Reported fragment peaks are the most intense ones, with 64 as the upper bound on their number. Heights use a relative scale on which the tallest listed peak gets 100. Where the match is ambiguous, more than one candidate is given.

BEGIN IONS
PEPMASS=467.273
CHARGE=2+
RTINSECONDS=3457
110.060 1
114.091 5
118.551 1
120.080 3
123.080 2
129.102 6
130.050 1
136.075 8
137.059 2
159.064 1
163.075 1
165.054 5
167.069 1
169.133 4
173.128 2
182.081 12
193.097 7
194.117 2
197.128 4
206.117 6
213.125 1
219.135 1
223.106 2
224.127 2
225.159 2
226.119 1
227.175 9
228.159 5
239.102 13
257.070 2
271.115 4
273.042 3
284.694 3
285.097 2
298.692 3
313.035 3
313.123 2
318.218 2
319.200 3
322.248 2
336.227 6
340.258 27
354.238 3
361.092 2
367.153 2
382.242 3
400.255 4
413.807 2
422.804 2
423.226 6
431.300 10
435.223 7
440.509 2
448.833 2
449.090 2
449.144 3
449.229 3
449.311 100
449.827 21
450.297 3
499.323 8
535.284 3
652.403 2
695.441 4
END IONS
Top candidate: LLINGIAGY, 0.90; ASKLVPVGY, 0.05
Formula: C44H72N10O12
Explained intensity: 22%
Bonds covered: 5 of 8
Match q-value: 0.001
Source protein: U3 small nucleolar RNA-associated protein 18 homolog (UTP18, Q9Y5J1)
Taxon: Homo sapiens
Observed mass: 932.531 Da
Identified fragments (best match):
m/z 182.081: y1
m/z 239.102: y2
m/z 423.226: y4
m/z 227.175: b2
m/z 340.258: b3
m/z 695.441: b7
m/z 322.248: b3-H2O
m/z 136.075: imm. Y

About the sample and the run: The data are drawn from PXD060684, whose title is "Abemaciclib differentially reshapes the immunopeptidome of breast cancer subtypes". Origin (species): Homo sapiens. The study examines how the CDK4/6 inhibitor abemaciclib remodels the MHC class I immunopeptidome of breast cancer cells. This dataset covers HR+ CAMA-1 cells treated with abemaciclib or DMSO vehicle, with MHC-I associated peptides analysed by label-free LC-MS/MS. Recorded for this sample: strain: CAMA-1; material: cell line; health: breast adenocarcinoma (HR+); treatment: vehicle (DMSO). The peptides were not produced by a protease digestion step. The measurements were made on LTQ FT.